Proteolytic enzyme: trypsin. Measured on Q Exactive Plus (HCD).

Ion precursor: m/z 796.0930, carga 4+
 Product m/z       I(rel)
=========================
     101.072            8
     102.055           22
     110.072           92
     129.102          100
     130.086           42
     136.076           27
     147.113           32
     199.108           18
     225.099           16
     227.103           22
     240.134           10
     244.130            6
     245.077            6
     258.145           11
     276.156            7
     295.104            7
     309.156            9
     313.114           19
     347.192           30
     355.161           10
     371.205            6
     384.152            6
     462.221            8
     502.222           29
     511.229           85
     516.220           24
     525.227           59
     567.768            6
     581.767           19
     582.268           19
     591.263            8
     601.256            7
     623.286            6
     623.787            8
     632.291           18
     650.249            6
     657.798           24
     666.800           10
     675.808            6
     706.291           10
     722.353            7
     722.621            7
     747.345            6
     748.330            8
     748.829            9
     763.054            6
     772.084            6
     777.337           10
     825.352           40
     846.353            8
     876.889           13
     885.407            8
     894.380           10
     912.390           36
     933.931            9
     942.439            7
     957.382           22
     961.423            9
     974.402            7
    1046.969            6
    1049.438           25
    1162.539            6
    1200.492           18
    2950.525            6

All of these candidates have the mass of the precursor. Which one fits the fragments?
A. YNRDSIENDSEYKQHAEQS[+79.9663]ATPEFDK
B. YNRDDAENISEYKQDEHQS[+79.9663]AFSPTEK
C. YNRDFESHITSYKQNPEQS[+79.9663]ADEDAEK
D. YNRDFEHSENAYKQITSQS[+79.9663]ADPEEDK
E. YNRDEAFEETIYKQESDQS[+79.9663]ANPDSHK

YNRDFESHITSYKQNPEQS[+79.9663]ADEDAEK, option C. b and y ions matched: 2 for A, 2 for B, 16 for C, 4 for D and 2 for E.

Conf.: 99%
Interpreted peaks: 129.10 y1-H2O; 110.07 imm(H); 525.23 b8^2+; 130.09 y1-NH3; 825.35 b6; 912.39 b7; 147.11 y1; 347.19 y3; 136.08 imm(Y); 1049.44 b8; 516.22 b8-H2O^2+; 102.06 imm(E); 227.10 PE internal; 582.27 b9^2+ isotope; 581.77 b9^2+; 1200.49 y11-H3PO4; 199.11 PE-CO internal; 632.29 b10^2+; 225.10 SH internal; 258.15 y2-H2O; 706.29 y6; 894.38 b7-H2O; 355.16 PEQ internal; 666.80 b11-H2O^2+; 933.93 b15-NH3^2+; 961.42 y17-H3PO4^2+; 748.83 b12-NH3^2+; 748.33 b12-H2O^2+; 846.35 y8-H3PO4; 462.22 y4; 623.79 b10-H2O^2+ isotope; 885.41 b14^2+; 591.26 y5; 101.07 imm(Q); 942.44 b15^2+; 276.16 y2; 974.40 y9-H3PO4; 1162.54 b9; 675.81 b11^2+; 1046.97 b17-NH3^2+; 623.29 b10-H2O^2+; 371.21 KQN internal; 245.08 DE internal